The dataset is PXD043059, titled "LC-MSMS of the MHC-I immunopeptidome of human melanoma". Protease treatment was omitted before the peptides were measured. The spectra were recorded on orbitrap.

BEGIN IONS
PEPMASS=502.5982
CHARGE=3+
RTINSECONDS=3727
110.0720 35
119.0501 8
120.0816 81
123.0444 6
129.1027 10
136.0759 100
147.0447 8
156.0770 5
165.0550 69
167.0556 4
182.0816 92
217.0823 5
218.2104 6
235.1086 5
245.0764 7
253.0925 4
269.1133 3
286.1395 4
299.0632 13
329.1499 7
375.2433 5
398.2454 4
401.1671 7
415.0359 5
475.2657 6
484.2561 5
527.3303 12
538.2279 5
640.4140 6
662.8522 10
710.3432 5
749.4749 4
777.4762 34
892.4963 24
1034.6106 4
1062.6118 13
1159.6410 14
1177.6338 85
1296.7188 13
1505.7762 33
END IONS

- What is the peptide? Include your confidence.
  RIKEIHDGLDFY
How sure: 0.99
Not ruled out: -

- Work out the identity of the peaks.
  imm(H) at 110.07; imm(F) at 120.08; imm(Y) at 136.08; y1 at 182.08; HD internal at 253.09; DGL internal at 286.14; y2 at 329.15; DGLD internal at 401.17; b8^2+ at 475.27; b4 at 527.33; b5 at 640.41; b11^2+ at 662.85; a6 at 749.47; b6 at 777.48; b7 at 892.50; a9 at 1034.61; b9 at 1062.61; b10 at 1177.63; precursor at 1505.78